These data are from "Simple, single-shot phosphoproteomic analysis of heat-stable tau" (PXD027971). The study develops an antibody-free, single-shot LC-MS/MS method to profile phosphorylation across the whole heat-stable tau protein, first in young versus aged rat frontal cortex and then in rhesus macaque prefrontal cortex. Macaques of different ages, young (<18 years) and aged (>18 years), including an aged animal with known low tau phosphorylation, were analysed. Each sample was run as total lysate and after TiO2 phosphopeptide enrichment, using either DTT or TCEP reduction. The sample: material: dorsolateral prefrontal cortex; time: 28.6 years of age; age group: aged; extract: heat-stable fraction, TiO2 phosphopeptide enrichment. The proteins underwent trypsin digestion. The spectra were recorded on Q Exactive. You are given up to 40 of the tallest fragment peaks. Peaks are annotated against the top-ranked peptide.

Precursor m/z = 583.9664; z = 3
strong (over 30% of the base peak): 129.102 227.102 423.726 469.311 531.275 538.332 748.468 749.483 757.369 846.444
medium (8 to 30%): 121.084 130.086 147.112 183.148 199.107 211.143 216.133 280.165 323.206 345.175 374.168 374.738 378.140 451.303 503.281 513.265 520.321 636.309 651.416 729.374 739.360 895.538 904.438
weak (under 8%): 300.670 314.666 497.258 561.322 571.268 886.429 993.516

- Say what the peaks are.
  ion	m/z
y1	147.112
y4	469.311
y5	636.309
y7	846.444
y7++	423.726
y8	993.516
y8++	497.258
b2	216.133
b3	345.175
b5	531.275
b6++	314.666
b7	757.369
b8	904.438
y1-H2O	129.102
y1-NH3	130.086
y4-H2O	451.303
y5-H3PO4	538.332
y6-H3PO4	651.416
y7-H3PO4	748.468
y7-H3PO4++	374.738
y8-H3PO4	895.538
y10-H3PO4++	561.322
b2-NH3	199.107
b5-H2O	513.265
b7-H2O	739.360
b8-H2O	886.429
a5	503.281
a7	729.374
int. PL-CO	183.148
int. PL	211.143
int. PE	227.102
int. PPK	323.206
int. PEF	374.168
int. PLS[Phospho]	378.140

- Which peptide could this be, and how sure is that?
  SKESVPEFPLS[Phospho]PPKK
Match confidence: 95%

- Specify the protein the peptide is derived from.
  Stathmin (Stmn1, P13668, Rattus norvegicus), residues 28 to 42 (shared; other genes: 4).

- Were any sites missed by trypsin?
  2, C-terminal to K2 and K14.